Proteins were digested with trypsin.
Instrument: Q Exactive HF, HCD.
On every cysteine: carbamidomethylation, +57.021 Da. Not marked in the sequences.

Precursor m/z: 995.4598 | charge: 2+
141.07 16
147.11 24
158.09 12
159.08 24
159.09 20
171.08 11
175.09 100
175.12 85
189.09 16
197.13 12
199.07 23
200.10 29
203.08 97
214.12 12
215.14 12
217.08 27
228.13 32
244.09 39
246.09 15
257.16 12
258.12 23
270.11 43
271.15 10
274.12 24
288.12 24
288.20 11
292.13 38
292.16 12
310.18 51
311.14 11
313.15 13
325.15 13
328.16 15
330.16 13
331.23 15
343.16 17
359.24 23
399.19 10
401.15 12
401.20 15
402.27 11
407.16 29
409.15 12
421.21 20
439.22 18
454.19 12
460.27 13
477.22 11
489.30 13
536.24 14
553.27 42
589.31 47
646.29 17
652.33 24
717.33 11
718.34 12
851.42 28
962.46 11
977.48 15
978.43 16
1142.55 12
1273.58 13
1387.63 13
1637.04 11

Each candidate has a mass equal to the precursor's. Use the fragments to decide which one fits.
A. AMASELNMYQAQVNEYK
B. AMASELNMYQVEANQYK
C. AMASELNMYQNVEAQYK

A fits best. Count the b and y ions that match: 12 for A, 9 for B and 9 for C.

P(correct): 99%
Interpreted peaks: {"y1": 147.11, "y2": 310.18, "y3": 439.22, "y4": 553.27, "y5": 652.33, "y7": 851.42, "y9": 1142.55, "y10": 1273.58, "y11": 1387.63, "b2": 203.08, "b3": 274.12, "b7": 717.33, "y3-H2O": 421.21, "y4-NH3": 536.24, "y8-NH3": 962.46, "a2": 175.09, "internal-ASE-H2O": 270.11, "internal-ASE": 288.12, "internal-VNE-H2O": 325.15, "internal-QAQ": 328.16, "internal-SEL": 330.16, "internal-VNE": 343.16, "internal-ASEL": 401.20, "internal-NEY": 407.16, "internal-NMY": 409.15}